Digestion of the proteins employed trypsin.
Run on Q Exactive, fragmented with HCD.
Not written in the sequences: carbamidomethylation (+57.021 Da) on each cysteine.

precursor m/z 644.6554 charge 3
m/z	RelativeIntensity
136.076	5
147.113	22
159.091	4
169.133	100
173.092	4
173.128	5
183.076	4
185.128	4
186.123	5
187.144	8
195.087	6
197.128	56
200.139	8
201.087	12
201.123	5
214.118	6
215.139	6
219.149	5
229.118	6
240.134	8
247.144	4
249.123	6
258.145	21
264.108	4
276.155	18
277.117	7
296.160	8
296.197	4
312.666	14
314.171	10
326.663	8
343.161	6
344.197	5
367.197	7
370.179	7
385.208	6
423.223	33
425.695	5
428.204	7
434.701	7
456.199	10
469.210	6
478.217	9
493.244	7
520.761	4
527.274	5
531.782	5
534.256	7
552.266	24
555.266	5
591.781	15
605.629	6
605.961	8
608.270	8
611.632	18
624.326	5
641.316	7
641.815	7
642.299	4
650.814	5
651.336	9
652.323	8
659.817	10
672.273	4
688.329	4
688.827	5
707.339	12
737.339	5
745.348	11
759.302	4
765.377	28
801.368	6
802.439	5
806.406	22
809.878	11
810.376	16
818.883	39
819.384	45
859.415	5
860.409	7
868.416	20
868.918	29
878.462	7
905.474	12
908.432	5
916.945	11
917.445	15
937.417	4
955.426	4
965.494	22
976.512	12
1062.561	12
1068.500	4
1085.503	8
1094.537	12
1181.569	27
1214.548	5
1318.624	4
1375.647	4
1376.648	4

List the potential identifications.
VPVFNGHSESINVEFEK [99%]

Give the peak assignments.
| m/z | ion |
|---|---|
| 147.113 | y1+ |
| 169.133 | a2+ |
| 173.128 | int SI-CO |
| 186.123 | int NV-CO |
| 195.087 | int GH |
| 197.128 | b2+ |
| 201.123 | int SI |
| 214.118 | int NV |
| 219.149 | int VF-CO |
| 229.118 | int VE |
| 247.144 | int VF |
| 249.123 | int EF-CO |
| 258.145 | y2-H2O+ |
| 276.155 | y2+ |
| 277.117 | int EF |
| 296.197 | b3+ |
| 343.161 | int NVE |
| 344.197 | int PVF |
| 423.223 | y3+ |
| 456.199 | int FNGH |
| 534.256 | y4-H2O+ |
| 552.266 | y4+ |
| 611.632 | y16+++ |
| 641.316 | b12++ |
| 641.815 | b12++ iso1 |
| 650.814 | y11-H2O++ |
| 651.336 | y5+ |
| 652.323 | int PVFNGH |
| 659.817 | y11++ |
| 688.329 | y12++ |
| 688.827 | y12++ iso1 |
| 745.348 | y13++ |
| 765.377 | y6+ |
| 809.878 | y14-H2O++ |
| 810.376 | y14-NH3++ |
| 818.883 | y14++ |
| 819.384 | y14++ iso1 |
| 859.415 | y15-H2O++ |
| 868.416 | y15++ |
| 868.918 | y15++ iso1 |
| 878.462 | y7+ |
| 908.432 | y16-NH3++ |
| 916.945 | y16++ |
| 917.445 | y16++ iso1 |
| 965.494 | y8+ |
| 1094.537 | y9+ |
| 1181.569 | y10+ |
| 1318.624 | y11+ |
| 1375.647 | y12+ |
| 1376.648 | y12+ iso1 |